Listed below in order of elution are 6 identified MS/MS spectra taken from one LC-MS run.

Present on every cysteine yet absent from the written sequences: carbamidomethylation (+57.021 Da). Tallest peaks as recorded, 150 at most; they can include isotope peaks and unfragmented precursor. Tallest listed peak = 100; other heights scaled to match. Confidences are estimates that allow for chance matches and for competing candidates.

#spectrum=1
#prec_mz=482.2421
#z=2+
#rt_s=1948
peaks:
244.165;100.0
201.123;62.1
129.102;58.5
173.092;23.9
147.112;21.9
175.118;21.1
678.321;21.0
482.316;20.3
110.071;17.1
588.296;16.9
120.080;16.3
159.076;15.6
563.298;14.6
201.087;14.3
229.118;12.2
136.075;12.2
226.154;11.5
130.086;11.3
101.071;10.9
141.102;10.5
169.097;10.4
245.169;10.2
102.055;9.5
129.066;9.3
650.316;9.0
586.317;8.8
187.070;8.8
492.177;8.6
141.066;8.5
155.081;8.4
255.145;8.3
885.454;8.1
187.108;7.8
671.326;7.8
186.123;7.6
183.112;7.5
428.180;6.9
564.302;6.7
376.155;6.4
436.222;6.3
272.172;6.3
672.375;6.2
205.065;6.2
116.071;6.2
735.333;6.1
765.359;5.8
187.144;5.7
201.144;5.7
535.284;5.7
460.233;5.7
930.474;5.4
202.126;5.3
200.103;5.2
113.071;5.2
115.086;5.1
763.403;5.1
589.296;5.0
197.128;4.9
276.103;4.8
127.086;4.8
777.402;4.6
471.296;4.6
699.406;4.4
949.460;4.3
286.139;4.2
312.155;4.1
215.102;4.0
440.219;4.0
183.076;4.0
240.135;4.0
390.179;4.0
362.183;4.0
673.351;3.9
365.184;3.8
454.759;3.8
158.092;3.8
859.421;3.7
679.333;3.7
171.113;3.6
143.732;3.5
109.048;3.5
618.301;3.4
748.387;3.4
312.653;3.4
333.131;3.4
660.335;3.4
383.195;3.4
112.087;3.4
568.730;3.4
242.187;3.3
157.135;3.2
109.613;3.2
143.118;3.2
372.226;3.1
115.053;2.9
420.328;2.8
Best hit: AEIDVAM[+15.9949]AK 0.99
Mods: oxidation on M7; Formula: C40H70N10O15S; Theoretical neutral mass: 962.4743 Da; Backbone bonds with an ion: 6 of 8; Precursor neutral mass: 962.470 Da; Residues whose order the peaks leave open: A1-E2, M7-A8
Peak labels: y1 at 147.112, y3 at 365.184, y4 at 436.222, y5 at 535.284, y6 at 650.316, y7 at 763.403, b2 at 201.087, y1-H2O at 129.102, y1-NH3 at 130.086, y2-NH3 at 201.123, y4-CH4SO at 372.226, y6-CH4SO at 586.317, y7-CH4SO at 699.406, b2-H2O at 183.076, a2 at 173.092, Imm-E at 102.055, y2-NH3 M+1 at 202.126

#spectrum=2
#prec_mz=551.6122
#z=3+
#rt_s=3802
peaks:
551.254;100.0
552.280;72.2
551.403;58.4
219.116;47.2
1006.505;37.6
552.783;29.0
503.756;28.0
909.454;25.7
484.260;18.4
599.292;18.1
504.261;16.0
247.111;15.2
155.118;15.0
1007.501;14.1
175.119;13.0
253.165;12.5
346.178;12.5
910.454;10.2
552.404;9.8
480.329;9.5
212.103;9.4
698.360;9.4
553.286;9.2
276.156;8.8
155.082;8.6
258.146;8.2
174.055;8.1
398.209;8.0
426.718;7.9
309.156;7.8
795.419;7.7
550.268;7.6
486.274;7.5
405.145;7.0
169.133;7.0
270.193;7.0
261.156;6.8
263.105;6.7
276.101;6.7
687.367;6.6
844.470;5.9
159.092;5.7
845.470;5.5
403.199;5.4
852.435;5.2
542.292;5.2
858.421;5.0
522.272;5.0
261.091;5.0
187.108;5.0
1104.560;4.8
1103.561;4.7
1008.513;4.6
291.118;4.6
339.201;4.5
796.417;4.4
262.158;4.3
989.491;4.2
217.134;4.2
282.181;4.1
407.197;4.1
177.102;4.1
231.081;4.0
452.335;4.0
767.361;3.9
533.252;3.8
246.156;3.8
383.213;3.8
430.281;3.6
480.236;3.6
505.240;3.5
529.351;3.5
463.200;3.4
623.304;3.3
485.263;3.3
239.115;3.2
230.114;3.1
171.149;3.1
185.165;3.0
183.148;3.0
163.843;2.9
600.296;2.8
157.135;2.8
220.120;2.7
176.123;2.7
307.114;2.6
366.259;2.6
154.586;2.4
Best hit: M[+15.9949]VVGFPPGGPVDTHAR 0.99
Mods: oxidation on M1; Formula: C73H113N21O21S; Theoretical neutral mass: 1651.8141 Da; Backbone bonds with an ion: 14 of 15; Precursor neutral mass: 1651.815 Da; Residues whose order the peaks leave open: M1-V2
Peak labels: y1 at 175.119, y2 at 246.156, y3 at 383.213, y4 at 484.260, y5 at 599.292, y6 at 698.360, y7 at 795.419, y7^2+ at 398.209, y8 at 852.435, y8^2+ at 426.718, y9 at 909.454, y10 at 1006.505, y10^2+ at 503.756, y11 at 1103.561, b2 at 247.111, b3 at 346.178, b4 at 403.199, b9 at 858.421, y10-NH3 at 989.491, b3-CH4SO at 282.181, b4-CH4SO at 339.201, b5-CH4SO at 486.274, a2 at 219.116, PG internal at 155.082, PGG internal at 212.103, TH internal at 239.115, PPGG internal at 309.156, y1 M+1 at 176.123, a2 M+1 at 220.120, y4 M+1 at 485.263, y10^2+ M+1 at 504.261, y5 M+1 at 600.296, y7 M+1 at 796.417, y9 M+1 at 910.454, y10 M+1 at 1007.501, y10 M+2 at 1008.513, y11 M+1 at 1104.560

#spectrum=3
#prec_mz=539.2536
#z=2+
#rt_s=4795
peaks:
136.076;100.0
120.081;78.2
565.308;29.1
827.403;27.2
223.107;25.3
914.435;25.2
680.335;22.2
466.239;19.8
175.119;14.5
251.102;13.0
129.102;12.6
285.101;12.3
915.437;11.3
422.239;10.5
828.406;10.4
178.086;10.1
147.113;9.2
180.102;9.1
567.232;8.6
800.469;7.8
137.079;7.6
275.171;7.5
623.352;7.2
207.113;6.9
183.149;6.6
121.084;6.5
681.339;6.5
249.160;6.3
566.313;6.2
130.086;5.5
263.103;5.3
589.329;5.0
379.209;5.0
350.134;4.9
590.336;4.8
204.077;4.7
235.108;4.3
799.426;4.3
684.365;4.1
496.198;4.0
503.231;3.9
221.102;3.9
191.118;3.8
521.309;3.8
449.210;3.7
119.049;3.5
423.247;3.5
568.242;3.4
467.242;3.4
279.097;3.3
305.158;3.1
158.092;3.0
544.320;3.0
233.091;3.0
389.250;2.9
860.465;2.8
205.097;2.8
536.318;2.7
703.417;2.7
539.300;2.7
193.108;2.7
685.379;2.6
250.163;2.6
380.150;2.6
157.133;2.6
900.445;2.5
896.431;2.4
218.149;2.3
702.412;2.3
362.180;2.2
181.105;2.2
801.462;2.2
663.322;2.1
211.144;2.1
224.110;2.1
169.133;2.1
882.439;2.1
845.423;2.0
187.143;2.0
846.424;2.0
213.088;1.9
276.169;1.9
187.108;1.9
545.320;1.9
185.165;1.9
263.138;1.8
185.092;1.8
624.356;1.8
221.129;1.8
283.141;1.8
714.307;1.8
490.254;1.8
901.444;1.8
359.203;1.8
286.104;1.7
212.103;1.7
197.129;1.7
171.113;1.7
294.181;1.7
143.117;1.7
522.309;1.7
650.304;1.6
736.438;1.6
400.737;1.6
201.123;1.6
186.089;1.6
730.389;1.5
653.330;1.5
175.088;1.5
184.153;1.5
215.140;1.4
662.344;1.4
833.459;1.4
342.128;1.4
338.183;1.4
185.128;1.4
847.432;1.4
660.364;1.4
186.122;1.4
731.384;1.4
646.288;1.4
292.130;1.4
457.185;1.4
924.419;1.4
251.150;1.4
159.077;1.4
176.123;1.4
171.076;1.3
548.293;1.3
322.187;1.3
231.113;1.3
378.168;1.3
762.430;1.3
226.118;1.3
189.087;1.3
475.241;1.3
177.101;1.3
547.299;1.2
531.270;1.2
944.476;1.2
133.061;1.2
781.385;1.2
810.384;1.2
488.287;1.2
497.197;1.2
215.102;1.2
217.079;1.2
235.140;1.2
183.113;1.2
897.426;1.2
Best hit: YSFDVSGFR 0.99
Mods: none; Formula: C50H68N12O15; Theoretical neutral mass: 1076.4927 Da; Backbone bonds with an ion: 8 of 8; Precursor neutral mass: 1076.493 Da; Residues whose order the peaks leave open: none
Peak labels: y1 at 175.119, y2 at 322.187, y3 at 379.209, y4 at 466.239, y5 at 565.308, y6 at 680.335, y7 at 827.403, y8 at 914.435, b2 at 251.102, y1-NH3 at 158.092, y2-NH3 at 305.158, y3-NH3 at 362.180, y4-NH3 at 449.210, y5-H2O at 547.299, y7-NH3 at 810.384, y8-H2O at 896.431, b2-H2O at 233.091, a2 at 223.107, GF-CO internal at 177.101, VS internal at 187.108, GF internal at 205.097, SF-CO internal at 207.113, DV internal at 215.102, SF internal at 235.108, FD internal at 263.103, SGF internal at 292.130, SFD internal at 350.134, Imm-F at 120.081, Imm-Y at 136.076, Imm-F M+1 at 121.084, Imm-Y M+1 at 137.079, y1 M+1 at 176.123, a2 M+1 at 224.110, y4 M+1 at 467.242, y5 M+1 at 566.313, y6 M+1 at 681.339, y7 M+1 at 828.406, y8-H2O M+1 at 897.426, y8 M+1 at 915.437

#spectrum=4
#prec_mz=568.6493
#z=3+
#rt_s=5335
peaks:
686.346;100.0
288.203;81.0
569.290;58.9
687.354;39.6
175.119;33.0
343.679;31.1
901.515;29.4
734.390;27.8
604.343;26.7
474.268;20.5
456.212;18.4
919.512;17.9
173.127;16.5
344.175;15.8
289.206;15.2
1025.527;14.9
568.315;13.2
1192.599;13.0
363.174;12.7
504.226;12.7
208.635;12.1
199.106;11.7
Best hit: KLGSAFITTVPDADLR 0.90
Mods: none; Formula: C76H126N20O24; Theoretical neutral mass: 1702.9254 Da; Backbone bonds with an ion: 6 of 15; Precursor neutral mass: 1702.926 Da; Residues whose order the peaks leave open: K1-F6, I7-T9, P11-D12, A13-D14
Peak labels: y1 at 175.119, y2 at 288.203, y4 at 474.268, y6 at 686.346, y6^2+ at 343.679, b6 at 604.343, b9 at 919.512, b9-H2O at 901.515, y2 M+1 at 289.206, y6 M+1 at 687.354

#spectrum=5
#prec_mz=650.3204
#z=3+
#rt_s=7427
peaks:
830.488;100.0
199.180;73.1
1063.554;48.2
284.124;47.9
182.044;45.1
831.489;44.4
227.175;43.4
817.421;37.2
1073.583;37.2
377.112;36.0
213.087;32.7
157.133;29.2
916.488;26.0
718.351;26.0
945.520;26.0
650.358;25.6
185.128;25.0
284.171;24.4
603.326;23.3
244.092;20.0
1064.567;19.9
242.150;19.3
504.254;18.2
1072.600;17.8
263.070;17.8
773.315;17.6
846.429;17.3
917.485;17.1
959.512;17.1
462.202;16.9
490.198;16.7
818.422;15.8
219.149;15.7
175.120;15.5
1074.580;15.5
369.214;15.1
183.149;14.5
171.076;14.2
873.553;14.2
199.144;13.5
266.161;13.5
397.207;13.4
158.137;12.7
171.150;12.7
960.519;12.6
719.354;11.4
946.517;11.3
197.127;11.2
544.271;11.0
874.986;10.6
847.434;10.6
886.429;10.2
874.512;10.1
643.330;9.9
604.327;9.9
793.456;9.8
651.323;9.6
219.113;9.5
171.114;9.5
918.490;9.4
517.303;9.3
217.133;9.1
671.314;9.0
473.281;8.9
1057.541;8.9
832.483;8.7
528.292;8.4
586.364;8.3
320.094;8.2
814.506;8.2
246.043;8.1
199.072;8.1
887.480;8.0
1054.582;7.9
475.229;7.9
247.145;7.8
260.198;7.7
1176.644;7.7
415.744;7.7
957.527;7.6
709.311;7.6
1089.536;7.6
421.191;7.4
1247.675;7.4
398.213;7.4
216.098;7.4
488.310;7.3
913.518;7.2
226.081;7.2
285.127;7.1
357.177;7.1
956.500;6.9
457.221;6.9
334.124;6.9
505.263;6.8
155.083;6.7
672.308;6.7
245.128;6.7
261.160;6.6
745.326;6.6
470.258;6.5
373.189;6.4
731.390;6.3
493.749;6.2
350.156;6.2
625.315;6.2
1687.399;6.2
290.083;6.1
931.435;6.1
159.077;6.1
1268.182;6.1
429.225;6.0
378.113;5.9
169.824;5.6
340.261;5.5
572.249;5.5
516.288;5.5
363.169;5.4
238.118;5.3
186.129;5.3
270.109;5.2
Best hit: DM[+15.9949]GGIPDAIFVVDVGYHK 0.99
Mods: oxidation on M2; Formula: C88H133N21O27S; Theoretical neutral mass: 1947.9400 Da; Backbone bonds with an ion: 13 of 17; Precursor neutral mass: 1947.939 Da; Residues whose order the peaks leave open: D1-M2, P6-D7, G15-Y16, H17-K18
Peak labels: y2 at 284.171, y4 at 504.254, y5 at 603.326, y6 at 718.351, y7 at 817.421, y8 at 916.488, y9 at 1063.554, y10 at 1176.644, y11 at 1247.675, b2 at 263.070, b3 at 320.094, b4 at 377.112, b5 at 490.198, b8 at 773.315, y2-H2O at 266.161, y3-H2O at 429.225, b2-CH4SO at 199.072, b8-CH4SO at 709.311, a5 at 462.202, PDA internal at 284.124, IPDA internal at 397.207, VGYH internal at 457.221, PDA internal M+1 at 285.127, b4 M+1 at 378.113, IPDA internal M+1 at 398.213, y5 M+1 at 604.327, y6 M+1 at 719.354, y7 M+1 at 818.422, y8 M+1 at 917.485, y8 M+2 at 918.490

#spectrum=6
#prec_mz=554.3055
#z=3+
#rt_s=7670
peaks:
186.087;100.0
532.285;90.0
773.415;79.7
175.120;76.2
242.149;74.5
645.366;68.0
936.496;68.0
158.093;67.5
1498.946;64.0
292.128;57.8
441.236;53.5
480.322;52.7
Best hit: NALIELAYQLQQTR 0.90
Mods: none; Formula: C73H121N21O23; Theoretical neutral mass: 1659.8944 Da; Backbone bonds with an ion: 6 of 13; Precursor neutral mass: 1659.895 Da; Residues whose order the peaks leave open: N1-A2, L3-A7, Q11-T13
Peak labels: y1 at 175.120, y4 at 532.285, y5 at 645.366, y6 at 773.415, y7 at 936.496, b2 at 186.087, a2 at 158.093, QL internal at 242.149, YQ internal at 292.128

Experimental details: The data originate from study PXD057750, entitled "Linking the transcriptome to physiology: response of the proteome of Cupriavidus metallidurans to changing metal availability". Biological source: Cupriavidus metallidurans CH34. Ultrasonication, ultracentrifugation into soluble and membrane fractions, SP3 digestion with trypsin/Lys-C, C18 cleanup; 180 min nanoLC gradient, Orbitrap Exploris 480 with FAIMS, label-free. Recorded for this sample: medium: Tris-buffered mineral salt medium with sodium gluconate. Protease used: trypsin. Run on Orbitrap Exploris 480, fragmented with HCD.